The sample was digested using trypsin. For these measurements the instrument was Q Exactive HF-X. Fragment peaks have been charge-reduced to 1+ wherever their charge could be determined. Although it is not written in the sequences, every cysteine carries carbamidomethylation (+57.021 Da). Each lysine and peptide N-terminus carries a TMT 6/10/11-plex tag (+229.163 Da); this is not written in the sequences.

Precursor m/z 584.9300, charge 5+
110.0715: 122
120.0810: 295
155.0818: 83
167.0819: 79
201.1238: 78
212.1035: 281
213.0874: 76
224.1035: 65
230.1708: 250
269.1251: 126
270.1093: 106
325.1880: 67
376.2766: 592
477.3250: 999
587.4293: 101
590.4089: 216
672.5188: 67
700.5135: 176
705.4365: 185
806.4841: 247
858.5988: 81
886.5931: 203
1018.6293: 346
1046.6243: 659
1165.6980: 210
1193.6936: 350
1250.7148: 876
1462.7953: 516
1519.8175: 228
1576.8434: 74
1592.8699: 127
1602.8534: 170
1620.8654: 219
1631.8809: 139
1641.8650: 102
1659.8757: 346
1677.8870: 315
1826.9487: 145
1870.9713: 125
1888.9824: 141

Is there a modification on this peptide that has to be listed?
No, none to report.

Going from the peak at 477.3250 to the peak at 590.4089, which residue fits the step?
The gap amounts to 113.0839; the matching residue is leucine or isoleucine (L/I) at residue mass 113.0841.

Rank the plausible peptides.
KIWCFGPDGTGPNILTDITK - confident, 99%

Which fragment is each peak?
120.0810: imm(F)
155.0818: GP internal
212.1035: PN internal
213.0874: PD internal
230.1708: cleaved tag
269.1251: GPN internal
270.1093: GPD internal
325.1880: PNI internal
376.2766: y1
477.3250: y2
587.4293: b1
590.4089: y3
672.5188: a2
700.5135: b2
705.4365: y4
806.4841: y5
858.5988: a3
886.5931: b3
1018.6293: a4
1046.6243: b4
1165.6980: a5
1193.6936: b5
1250.7148: b6
1462.7953: b8
1519.8175: b9
1592.8699: a10
1602.8534: b10-H2O
1620.8654: b10
1659.8757: b11-H2O
1677.8870: b11
1870.9713: b13-H2O
1888.9824: b13

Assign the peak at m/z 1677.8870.
m/z 1677.8870 corresponds to b11, i.e. the first 11 residues (KIWCFGPDGTG), charge 1+.

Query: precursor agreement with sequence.
Error 0.0 ppm vs. calculated m/z 584.9300.

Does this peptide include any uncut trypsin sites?
n = 1; after K1.

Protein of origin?
Elongation factor 2 (EEF2, P13639), residues 648 to 667.